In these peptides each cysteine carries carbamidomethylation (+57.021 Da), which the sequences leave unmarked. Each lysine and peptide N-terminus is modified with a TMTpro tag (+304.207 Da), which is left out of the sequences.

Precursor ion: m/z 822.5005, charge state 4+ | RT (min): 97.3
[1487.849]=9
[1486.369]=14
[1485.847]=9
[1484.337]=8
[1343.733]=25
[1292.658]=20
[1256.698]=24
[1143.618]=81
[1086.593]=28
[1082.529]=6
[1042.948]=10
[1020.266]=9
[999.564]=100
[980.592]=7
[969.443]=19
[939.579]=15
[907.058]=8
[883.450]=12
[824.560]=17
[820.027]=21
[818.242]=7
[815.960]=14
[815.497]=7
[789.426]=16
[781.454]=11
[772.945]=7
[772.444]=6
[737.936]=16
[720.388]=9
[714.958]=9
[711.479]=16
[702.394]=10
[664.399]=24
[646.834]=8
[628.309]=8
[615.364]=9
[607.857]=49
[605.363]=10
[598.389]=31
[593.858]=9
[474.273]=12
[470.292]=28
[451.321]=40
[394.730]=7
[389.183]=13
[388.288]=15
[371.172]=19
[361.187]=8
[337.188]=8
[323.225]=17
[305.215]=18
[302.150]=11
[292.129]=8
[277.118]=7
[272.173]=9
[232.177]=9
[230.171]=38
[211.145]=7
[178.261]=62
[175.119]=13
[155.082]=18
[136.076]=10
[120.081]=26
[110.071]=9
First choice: SKDFQLFSSPLGKDLLFK
Confidence in the match: 90%
Mass error: +7.5 ppm
Source protein: Serotransferrin (Tf, Q921I1)
Species: Mus musculus
Neutral mass: 3285.973 Da
Order not fixed by the main ion series: S1-K2, F4-Q5, P10-L11, G12-L15
What each peak is:
m/z 120.081: immonium F
m/z 305.215: tag ion
m/z 451.321: y1
m/z 470.292: b3 2+
m/z 598.389: y2
m/z 605.363: internal GKD
m/z 607.857: b5 2+
m/z 664.399: b6 2+
m/z 711.479: y3
m/z 714.958: y7 2+
m/z 737.936: b7 2+
m/z 772.444: b8-H2O 2+
m/z 772.945: b8-NH3 2+
m/z 781.454: b8 2+
m/z 815.497: internal PLGKD
m/z 815.960: b9-H2O 2+
m/z 818.242: p-NH3 4+
m/z 820.027: y9 2+
m/z 824.560: b2
m/z 907.058: y11 2+
m/z 939.579: b3
m/z 980.592: y12 2+

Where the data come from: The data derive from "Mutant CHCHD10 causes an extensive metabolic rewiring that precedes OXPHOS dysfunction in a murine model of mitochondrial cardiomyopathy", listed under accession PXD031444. The sample comes from Mus musculus. Sample conditions: material: heart. Digestion protease: trypsin. Instrument: Orbitrap Fusion Lumos, HCD.